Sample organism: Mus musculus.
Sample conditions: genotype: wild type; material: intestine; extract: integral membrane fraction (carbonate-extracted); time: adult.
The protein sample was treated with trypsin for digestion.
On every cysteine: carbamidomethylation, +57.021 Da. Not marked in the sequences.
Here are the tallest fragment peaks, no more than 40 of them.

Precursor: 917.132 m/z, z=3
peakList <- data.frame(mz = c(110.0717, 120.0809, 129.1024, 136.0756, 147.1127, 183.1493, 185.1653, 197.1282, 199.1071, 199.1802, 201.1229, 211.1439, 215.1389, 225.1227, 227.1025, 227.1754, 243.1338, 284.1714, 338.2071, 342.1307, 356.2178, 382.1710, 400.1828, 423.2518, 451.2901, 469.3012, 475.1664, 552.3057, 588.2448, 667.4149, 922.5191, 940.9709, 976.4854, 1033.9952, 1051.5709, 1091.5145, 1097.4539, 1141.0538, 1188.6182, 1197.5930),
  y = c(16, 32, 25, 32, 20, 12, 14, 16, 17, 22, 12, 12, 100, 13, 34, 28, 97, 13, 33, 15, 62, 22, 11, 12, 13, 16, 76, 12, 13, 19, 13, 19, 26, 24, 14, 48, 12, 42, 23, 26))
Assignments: {"215.14": "a(2)", "243.13": "b(2)", "356.22": "b(3)", "1091.51": "y(18)^2", "1141.05": "y(19)^2", "338.21": "b(3)-H2O", "136.08": "Y immonium", "227.18": "int(II)", "1197.59": "y(20)^2", "976.49": "y(16)^2", "129.10": "y(1)-H2O", "1034.00": "y(17)^2", "1188.62": "y(9)", "199.18": "int(II-CO)", "147.11": "y(1)", "940.97": "y(15)^2", "469.30": "b(4)", "110.07": "H immonium", "1051.57": "y(8)", "451.29": "b(4)-H2O", "922.52": "y(7)", "225.12": "b(2)-H2O", "423.25": "y(3)", "552.31": "y(4)"}
Sequences that fit: {"EIILVDDASVDDYLHEKLEEYIK": 0.99}
Modifications: none
Elemental formula: C124H193N27O43
Theoretical neutral mass: 2748.3746 Da
Share of listed intensity explained: 69%
Bond coverage: 13 of 22
Taxon: Mus musculus
Order taken from the database: E1-I2, S9-L14, K17-E19, Y21-I22